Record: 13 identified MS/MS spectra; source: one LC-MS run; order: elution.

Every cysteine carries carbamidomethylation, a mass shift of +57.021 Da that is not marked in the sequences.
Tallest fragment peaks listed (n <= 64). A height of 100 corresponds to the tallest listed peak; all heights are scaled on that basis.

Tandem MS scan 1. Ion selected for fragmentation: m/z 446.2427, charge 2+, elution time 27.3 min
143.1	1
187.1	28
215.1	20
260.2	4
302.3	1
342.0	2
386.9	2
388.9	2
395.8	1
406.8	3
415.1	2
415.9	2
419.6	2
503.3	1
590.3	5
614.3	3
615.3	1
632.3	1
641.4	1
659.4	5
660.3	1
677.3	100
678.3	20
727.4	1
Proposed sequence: TLSSNEIK (confident, 99%)
Error: -0.1 ppm
Order not shown by the fragments: T1-L2, S4-E6, I7-K8
Fragment ions:
187.1 a(2)
215.1 b(2)
260.2 y(2)
590.3 y(5)
614.3 b(6)-H2O
632.3 b(6)
659.4 y(6)-H2O
677.3 y(6)
678.3 y(6) isotope

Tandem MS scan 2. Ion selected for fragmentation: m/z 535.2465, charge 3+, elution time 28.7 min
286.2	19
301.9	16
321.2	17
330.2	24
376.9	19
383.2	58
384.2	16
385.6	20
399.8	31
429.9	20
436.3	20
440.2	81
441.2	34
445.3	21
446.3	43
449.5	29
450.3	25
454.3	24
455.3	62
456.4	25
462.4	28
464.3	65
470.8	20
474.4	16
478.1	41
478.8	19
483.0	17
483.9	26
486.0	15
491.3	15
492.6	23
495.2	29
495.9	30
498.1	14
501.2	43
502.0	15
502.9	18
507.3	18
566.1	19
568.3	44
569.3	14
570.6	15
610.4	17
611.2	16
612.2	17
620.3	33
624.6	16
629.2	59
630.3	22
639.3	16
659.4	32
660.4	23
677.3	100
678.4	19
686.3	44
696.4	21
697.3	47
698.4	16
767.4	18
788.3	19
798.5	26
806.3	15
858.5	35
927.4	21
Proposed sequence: LSHPMMTEGSSNQGK (fairly confident, 90%)
Error: +2.9 ppm
Order not shown by the fragments: L1-M6, N12-K15
Fragment ions:
399.8 b(7)++
446.3 y(4)
454.3 y(9)++
464.3 b(8)++
483.9 b(9)-H2O++
620.3 y(6)
677.3 y(7)
678.4 y(7) isotope
697.3 b(6)
698.4 b(6) isotope
798.5 b(7)
806.3 y(8)
927.4 b(8)

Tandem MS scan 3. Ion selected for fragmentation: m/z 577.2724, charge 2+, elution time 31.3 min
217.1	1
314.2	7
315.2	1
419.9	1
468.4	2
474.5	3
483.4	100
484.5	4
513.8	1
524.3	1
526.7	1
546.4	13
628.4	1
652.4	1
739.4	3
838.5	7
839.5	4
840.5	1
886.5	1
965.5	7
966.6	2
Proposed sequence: TSPESFQETK (fairly confident, 90%)
Error: +0.3 ppm
Order not shown by the fragments: T1-S2, P3-E4, S5-K10
Fragment ions:
483.4 y(8)++
739.4 y(6)
965.5 y(8)
966.6 y(8) isotope

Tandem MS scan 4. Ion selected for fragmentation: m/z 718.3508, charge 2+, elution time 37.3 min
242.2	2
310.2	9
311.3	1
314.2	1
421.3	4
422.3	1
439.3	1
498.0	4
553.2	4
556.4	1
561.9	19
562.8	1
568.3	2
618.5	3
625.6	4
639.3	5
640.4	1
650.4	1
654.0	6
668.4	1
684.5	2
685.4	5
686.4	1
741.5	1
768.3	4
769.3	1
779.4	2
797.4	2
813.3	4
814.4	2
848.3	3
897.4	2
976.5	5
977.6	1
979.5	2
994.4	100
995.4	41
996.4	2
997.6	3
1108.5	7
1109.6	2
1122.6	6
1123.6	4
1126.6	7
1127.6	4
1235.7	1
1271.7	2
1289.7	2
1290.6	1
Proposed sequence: EAIKPEEAEEYK (confident, 99%)
Error: -0.6 ppm
Order not shown by the fragments: Y11-K12
Fragment ions:
310.2 y(2)
421.3 y(3)-H2O
498.0 y(8)++
561.9 y(9)++
568.3 y(4)
618.5 y(10)++
639.3 y(5)
654.0 y(11)++
668.4 b(6)
768.3 y(6)
769.3 y(6) isotope
779.4 b(7)-H2O
797.4 b(7)
897.4 y(7)
976.5 y(8)-H2O
977.6 y(8)-H2O isotope
994.4 y(8)
995.4 y(8) isotope
997.6 b(9)
1108.5 b(10)-H2O
1122.6 y(9)
1123.6 y(9) isotope
1126.6 b(10)
1127.6 b(10) isotope

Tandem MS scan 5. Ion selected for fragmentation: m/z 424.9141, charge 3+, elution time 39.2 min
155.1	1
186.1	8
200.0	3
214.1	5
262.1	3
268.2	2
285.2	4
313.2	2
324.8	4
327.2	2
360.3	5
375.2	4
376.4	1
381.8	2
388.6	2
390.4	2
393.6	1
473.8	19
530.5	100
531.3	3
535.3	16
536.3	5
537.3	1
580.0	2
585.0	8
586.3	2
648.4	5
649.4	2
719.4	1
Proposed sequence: NVILATGSVDRK (fairly confident, 90%)
Error: +0.6 ppm
Order not shown by the fragments: N1-V2, L4-A5, T6-K12
Fragment ions:
186.1 a(2)
214.1 b(2)
285.2 y(2)-H2O
327.2 b(3)
381.8 y(7)++
473.8 y(9)++
530.5 y(10)++

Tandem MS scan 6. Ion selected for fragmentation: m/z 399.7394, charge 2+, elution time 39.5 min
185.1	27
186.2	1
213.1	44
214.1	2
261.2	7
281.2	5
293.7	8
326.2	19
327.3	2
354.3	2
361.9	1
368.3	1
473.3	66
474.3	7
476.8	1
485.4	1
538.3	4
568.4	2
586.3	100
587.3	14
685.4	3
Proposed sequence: LVIPDNK (confident, 98%)
Error: -0.6 ppm
Order not shown by the fragments: P4-D5, N6-K7
Fragment ions:
185.1 a(2)
213.1 b(2)
261.2 y(2)
293.7 y(5)++
326.2 b(3)
473.3 y(4)
474.3 y(4) isotope
538.3 b(5)
586.3 y(5)
587.3 y(5) isotope
685.4 y(6)

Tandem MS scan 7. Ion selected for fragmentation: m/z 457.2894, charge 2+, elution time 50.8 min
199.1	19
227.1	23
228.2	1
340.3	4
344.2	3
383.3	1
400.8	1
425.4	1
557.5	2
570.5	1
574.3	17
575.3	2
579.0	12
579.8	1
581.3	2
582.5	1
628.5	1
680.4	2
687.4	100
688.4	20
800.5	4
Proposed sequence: IIIINAEK (fairly confident, 90%)
Error: -0.2 ppm
Order not shown by the fragments: I4-K8
Fragment ions:
199.1 a(2)
227.1 b(2)
340.3 b(3)
344.2 y(6)++
574.3 y(5)
575.3 y(5) isotope
687.4 y(6)
688.4 y(6) isotope
800.5 y(7)

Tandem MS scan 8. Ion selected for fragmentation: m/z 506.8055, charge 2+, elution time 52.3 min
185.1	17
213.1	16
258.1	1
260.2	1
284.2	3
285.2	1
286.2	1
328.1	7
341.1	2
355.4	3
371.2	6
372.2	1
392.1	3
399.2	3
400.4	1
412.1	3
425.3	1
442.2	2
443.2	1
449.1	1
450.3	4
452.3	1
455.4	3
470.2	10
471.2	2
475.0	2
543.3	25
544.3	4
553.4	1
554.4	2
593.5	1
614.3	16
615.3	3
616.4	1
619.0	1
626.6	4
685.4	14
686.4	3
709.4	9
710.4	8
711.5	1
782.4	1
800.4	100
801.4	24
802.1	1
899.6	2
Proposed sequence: LVDAAPSVLK (confident, 99%)
Error: +0.0 ppm
Order not shown by the fragments: P6-V8, L9-K10
Fragment ions:
185.1 a(2)
213.1 b(2)
260.2 y(2)
328.1 b(3)
371.2 a(4)
399.2 b(4)
442.2 a(5)
450.3 y(9)++
470.2 b(5)
471.2 b(5) isotope
543.3 y(5)
544.3 y(5) isotope
614.3 y(6)
615.3 y(6) isotope
685.4 y(7)
686.4 y(7) isotope
800.4 y(8)
801.4 y(8) isotope
899.6 y(9)

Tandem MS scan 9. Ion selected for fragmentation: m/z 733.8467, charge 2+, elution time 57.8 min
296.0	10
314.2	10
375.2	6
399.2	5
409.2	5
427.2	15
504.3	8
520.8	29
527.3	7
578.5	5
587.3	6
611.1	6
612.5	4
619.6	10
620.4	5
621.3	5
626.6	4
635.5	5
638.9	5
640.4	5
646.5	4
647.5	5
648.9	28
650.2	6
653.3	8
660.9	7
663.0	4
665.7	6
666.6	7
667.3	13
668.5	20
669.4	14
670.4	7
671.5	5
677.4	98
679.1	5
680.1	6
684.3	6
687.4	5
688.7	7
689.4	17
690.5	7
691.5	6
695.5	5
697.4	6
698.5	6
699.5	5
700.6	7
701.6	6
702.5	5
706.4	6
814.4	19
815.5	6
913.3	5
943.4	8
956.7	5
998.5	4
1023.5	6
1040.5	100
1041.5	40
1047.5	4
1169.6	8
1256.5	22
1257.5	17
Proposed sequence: LPSEPEFYENNK (confident, 99%)
Error: +4.3 ppm
Order not shown by the fragments: N10-K12
Fragment ions:
375.2 y(3)
399.2 a(4)
409.2 b(4)-H2O
427.2 b(4)
504.3 y(4)
520.8 y(8)++
653.3 b(6)
667.3 y(5)
668.5 y(11)-H2O++
677.4 y(11)++
814.4 y(6)
815.5 y(6) isotope
943.4 y(7)
1023.5 y(8)-NH3
1040.5 y(8)
1041.5 y(8) isotope
1169.6 y(9)
1256.5 y(10)
1257.5 y(10) isotope

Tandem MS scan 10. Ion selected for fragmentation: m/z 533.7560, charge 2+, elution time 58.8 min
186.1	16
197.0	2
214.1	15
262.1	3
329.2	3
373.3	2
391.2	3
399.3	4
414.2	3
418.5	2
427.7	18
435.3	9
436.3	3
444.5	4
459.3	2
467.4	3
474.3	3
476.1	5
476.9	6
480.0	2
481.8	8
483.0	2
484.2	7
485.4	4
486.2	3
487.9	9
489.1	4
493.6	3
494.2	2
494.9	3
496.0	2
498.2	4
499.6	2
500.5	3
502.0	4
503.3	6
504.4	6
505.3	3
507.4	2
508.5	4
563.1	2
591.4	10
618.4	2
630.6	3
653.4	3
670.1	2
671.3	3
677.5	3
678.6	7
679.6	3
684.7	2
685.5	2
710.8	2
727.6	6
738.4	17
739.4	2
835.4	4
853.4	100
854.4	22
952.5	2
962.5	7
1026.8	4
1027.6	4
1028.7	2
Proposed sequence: NVDFSLEDK (confident, 99%)
Error: -0.4 ppm
Order not shown by the fragments: N1-V2, D8-K9
Fragment ions:
186.1 a(2)
197.0 b(2)-NH3
214.1 b(2)
262.1 y(2)
329.2 b(3)
391.2 y(3)
504.4 y(4)
591.4 y(5)
738.4 y(6)
739.4 y(6) isotope
835.4 y(7)-H2O
853.4 y(7)
854.4 y(7) isotope

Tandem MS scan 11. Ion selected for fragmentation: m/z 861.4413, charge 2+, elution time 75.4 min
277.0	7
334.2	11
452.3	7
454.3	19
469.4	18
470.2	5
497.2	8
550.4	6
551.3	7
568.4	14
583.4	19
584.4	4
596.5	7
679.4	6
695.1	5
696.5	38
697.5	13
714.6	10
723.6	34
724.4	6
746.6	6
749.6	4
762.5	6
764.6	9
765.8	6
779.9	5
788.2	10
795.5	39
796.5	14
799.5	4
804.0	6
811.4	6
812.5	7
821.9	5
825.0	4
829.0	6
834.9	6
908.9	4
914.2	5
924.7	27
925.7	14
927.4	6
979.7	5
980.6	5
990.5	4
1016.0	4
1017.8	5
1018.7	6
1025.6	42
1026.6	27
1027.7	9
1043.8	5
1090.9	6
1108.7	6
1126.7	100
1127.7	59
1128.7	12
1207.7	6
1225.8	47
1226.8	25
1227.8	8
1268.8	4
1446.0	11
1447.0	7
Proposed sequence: FEGYVTTEVLEGHLK (confident, 99%)
Error: +0.5 ppm
Order not shown by the fragments: G12-K15
Fragment ions:
334.2 b(3)
454.3 y(4)
469.4 a(4)
497.2 b(4)
568.4 a(5)
583.4 y(5)
584.4 y(5) isotope
596.5 b(5)
679.4 b(6)-H2O
695.1 y(12)++
696.5 y(6)
714.6 y(13)-H2O++
723.6 y(13)++
788.2 y(14)++
795.5 y(7)
796.5 y(7) isotope
924.7 y(8)
925.7 y(8) isotope
927.4 b(8)
1025.6 y(9)
1108.7 y(10)-H2O
1126.7 y(10)
1127.7 y(10) isotope
1207.7 y(11)-H2O
1225.8 y(11)
1226.8 y(11) isotope
1268.8 b(11)
1446.0 y(13)
1447.0 y(13) isotope

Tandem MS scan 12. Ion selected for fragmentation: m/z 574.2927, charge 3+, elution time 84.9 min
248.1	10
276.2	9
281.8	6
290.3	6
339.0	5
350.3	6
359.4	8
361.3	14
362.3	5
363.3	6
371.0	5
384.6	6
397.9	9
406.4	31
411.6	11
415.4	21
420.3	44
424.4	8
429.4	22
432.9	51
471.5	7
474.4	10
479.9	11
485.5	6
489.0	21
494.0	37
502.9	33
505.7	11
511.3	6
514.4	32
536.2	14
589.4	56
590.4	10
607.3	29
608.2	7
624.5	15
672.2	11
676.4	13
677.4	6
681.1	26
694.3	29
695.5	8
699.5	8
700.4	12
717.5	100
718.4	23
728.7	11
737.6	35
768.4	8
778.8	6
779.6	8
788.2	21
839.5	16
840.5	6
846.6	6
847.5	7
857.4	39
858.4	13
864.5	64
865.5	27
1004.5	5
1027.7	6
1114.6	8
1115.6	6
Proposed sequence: NGHQVASYFQDLLTK (confident, 99%)
Error: -1.0 ppm
Order not shown by the fragments: N1-V5
Fragment ions:
248.1 y(2)
359.4 y(6)++
361.3 y(3)
362.3 y(3) isotope
420.3 b(8)-H2O++
429.4 b(8)++
432.9 y(7)++
474.4 y(4)
494.0 b(9)-H2O++
502.9 b(9)++
514.4 y(8)++
536.2 b(5)
589.4 y(5)
590.4 y(5) isotope
607.3 b(6)
608.2 b(6) isotope
624.5 b(11)++
681.1 b(12)++
694.3 b(7)
695.5 b(7) isotope
699.5 y(6)-H2O
700.4 y(6)-NH3
717.5 y(6)
718.4 y(6) isotope
737.6 b(13)++
788.2 b(14)++
847.5 y(7)-NH3
857.4 b(8)
858.4 b(8) isotope
864.5 y(7)
865.5 y(7) isotope
1004.5 b(9)
1027.7 y(8)
1114.6 y(9)
1115.6 y(9) isotope

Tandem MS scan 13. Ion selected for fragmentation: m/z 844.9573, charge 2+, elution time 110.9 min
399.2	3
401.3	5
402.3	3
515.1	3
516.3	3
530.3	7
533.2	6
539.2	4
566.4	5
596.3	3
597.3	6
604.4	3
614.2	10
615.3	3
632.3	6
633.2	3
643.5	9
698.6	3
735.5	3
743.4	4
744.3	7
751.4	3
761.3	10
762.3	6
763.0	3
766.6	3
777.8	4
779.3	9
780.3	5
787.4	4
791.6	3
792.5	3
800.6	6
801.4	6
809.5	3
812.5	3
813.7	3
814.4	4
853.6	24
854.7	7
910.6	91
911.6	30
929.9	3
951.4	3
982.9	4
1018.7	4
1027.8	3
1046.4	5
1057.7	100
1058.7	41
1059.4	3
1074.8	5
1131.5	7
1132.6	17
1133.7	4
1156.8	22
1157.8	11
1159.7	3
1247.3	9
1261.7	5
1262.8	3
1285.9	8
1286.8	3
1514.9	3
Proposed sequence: MGSQEVFGPILEIIR (confident, 99%)
Error: +2.0 ppm
Order not shown by the fragments: M1-Q4, P9-I10
Fragment ions:
401.3 y(3)
515.1 b(5)-H2O
530.3 y(4)
533.2 b(5)
604.4 a(6)
614.2 b(6)-H2O
632.3 b(6)
633.2 b(6) isotope
643.5 y(5) or y(11)++
761.3 b(7)-H2O
779.3 b(7) or y(14)++
853.6 y(7)
854.7 y(7) isotope
910.6 y(8)
911.6 y(8) isotope
1046.4 b(10)
1057.7 y(9)
1058.7 y(9) isotope
1156.8 y(10)
1157.8 y(10) isotope
1159.7 b(11)
1285.9 y(11)
1286.8 y(11) isotope
1514.9 b(14)

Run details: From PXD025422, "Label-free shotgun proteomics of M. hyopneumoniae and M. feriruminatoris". Species in the dataset: Mesomycoplasma hyopneumoniae 232 and Mycoplasma feriruminatoris. The sample: strain: 232; material: cells; medium: Hayflick medium without glucose with 0.5% sodium pyruvate; time: 48 h growth. The enzyme used for digestion was trypsin. Setup: LTQ Orbitrap Velos, CID. Expect fragment mass errors of up to 0.5 m/z.